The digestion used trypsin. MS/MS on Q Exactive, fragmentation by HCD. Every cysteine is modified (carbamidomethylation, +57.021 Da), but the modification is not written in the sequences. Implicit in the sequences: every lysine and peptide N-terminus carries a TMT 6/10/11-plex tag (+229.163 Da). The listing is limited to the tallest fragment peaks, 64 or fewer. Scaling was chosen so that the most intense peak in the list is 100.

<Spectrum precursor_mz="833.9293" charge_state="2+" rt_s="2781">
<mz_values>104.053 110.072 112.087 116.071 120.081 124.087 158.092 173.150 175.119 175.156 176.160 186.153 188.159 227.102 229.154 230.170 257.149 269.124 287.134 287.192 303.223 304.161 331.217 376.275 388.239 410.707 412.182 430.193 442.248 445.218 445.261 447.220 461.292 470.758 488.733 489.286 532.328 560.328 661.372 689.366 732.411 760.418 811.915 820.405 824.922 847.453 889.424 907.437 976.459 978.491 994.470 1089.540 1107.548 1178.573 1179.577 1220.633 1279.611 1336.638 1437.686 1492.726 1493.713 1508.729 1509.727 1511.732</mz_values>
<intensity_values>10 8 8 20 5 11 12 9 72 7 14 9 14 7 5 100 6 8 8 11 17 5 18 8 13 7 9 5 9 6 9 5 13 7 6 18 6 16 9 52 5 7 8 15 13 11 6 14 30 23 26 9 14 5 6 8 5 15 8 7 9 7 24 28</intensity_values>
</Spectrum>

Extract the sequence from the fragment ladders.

The precursor sits at m/z 833.9293 with charge 2+, so the neutral mass is 1665.844 Da.

We read the y series from the C-terminus, starting from water plus a proton (19.018):
y1 175.119: +156.101 = R
y2 304.161: +129.042 = E
y3 447.220: +143.059 = E(+14.02)
y? 760.418: +313.198 = an open gap
y? 847.453: +87.035 = S
y? 978.491: +131.038 = M
y? 1178.573: +200.082 = a gap that may be A + E (this step gives no order)
y? 1279.611: +101.038 = T
y? 1336.638: +57.027 = G
From: last y ion; to: whole peptide (MH+); difference: 330.21 = T with the terminal +229.16

The b ions, taken from the N-terminus, build up from a proton (1.007):
b1 331.217: +330.210 = T with the terminal +229.16
b2 388.239: +57.022 = G
b3 489.286: +101.047 = T
b4 560.328: +71.042 = A
b5 689.366: +129.038 = E
b6 820.405: +131.039 = M
b7 907.437: +87.032 = S
b8 994.470: +87.033 = S
b9 1107.548: +113.078 = L/I
b10 1220.633: +113.085 = L/I
b? 1492.726: +272.093 = an open gap
Gap from the last b ion to MH+ - H2O: 156.11 = R

Peptide: TGTAEMSSILE(me)ER | calculated mass: 1665.845 Da. These steps cannot tell L from I.

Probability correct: 90%
Fragment matches:
imm M: 104.053
imm R-NH3: 112.087
y1-NH3: 158.092
y1: 175.119
internal LE(me)-CO: 229.154
cleaved tag: 230.170
internal LE(me): 257.149
y2-NH3: 287.134
a1: 303.223
y2: 304.161
b1: 331.217
b2: 388.239
y3-NH3: 430.193
y3: 447.220
a3: 461.292
b3: 489.286
a4: 532.328
b4: 560.328
a5: 661.372
b5: 689.366
y6: 760.418
b6: 820.405
p-H2O++: 824.922
y7: 847.453
b7-H2O: 889.424
b7: 907.437
b8-H2O: 976.459
y8: 978.491
b8: 994.470
b9-H2O: 1089.540
b9: 1107.548
y10: 1178.573
y10 isotope: 1179.577
b10: 1220.633
y11: 1279.611
y12: 1336.638
b12: 1492.726